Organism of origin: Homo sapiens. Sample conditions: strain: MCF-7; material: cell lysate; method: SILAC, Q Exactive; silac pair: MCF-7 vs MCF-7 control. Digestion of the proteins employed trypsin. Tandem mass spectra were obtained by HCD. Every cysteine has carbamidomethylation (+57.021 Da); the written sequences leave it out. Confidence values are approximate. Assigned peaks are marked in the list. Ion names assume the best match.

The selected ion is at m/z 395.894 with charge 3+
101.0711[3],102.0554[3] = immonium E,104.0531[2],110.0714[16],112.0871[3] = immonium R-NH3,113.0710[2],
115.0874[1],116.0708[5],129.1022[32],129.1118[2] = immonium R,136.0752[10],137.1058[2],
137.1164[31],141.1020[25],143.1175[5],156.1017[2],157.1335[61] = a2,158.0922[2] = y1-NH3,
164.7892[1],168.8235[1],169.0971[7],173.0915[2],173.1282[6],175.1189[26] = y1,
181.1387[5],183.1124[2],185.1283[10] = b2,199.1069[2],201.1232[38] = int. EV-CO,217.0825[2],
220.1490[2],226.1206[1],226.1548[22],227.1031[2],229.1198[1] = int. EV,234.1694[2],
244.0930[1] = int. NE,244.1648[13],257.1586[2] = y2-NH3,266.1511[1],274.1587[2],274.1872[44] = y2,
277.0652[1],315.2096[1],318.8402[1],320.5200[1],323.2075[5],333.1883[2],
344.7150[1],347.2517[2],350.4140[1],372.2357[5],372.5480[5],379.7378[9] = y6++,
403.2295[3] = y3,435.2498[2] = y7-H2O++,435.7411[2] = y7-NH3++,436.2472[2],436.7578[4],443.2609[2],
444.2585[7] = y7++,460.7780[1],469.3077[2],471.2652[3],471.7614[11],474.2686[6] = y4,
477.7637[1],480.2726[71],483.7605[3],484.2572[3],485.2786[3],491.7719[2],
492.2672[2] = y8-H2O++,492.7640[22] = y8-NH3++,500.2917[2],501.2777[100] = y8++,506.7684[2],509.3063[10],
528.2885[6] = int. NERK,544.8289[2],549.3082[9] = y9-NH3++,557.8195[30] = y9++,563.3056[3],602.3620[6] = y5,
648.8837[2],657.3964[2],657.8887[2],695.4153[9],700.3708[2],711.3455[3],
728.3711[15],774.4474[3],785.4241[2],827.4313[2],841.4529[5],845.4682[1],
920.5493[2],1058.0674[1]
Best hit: ALNERKAEVR
Conf.: 99%
Theoretical neutral mass: 1184.6626 Da
Intensity explained: 49%
Bonds covered: 9 of 9
Protein match: Glucose-6-phosphate 1-dehydrogenase (G6PD, P11413)
Measured neutral mass: 1184.660 Da
Stretches of unproven order: none